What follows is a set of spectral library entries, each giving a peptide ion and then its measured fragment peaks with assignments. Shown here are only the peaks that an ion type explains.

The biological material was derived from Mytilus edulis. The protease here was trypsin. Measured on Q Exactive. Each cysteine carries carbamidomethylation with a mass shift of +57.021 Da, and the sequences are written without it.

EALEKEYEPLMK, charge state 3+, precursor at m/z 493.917
102.0549 52 a(1)
104.0529 11 immonium M
129.1018 100 y(1)-H2O
130.0857 28 y(1)-NH3
136.0752 78 immonium Y
147.1123 41 y(1)
173.0914 19 a(2)
183.0757 15 b(2)-H2O
183.1484 35 internal PL-CO
211.1433 51 internal PL
243.1330 13 internal LE
244.6476 16 y(4)^2
278.1521 76 y(2)
296.1612 11 b(3)-H2O
342.1860 12 internal PLM
391.2362 18 y(3)
488.2882 95 y(4)
519.2693 13 y(8)^2
599.3208 12 y(5)-H2O
682.3370 40 b(6)-H2O
780.3901 15 y(6)
845.4017 17 b(7)-H2O
891.4188 10 y(7)-H2O
909.4348 21 y(7)
Confidence: 0.99

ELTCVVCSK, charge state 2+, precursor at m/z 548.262
84.0446 22 immonium E-H2O
84.0810 24 immonium K-NH3
86.0966 49 immonium L/I
102.0548 12 a(1)
129.1019 29 y(1)-H2O
130.0863 11 y(1)-NH3
133.0428 26 immonium C(cam)
147.1125 20 y(1)
215.1384 100 a(2)
225.1221 15 b(2)-H2O
232.1108 19 internal CV-CO
234.1443 36 y(2)
243.1333 16 b(2)
260.1051 17 internal CV
262.0848 25 internal TC
326.1692 17 b(3)-H2O
359.1744 10 internal CVV
361.1532 18 internal TCV
394.1744 84 y(3)
493.2425 78 y(4)
592.3115 56 y(5)
752.3408 42 y(6)
853.3883 41 y(7)
Confidence: 0.99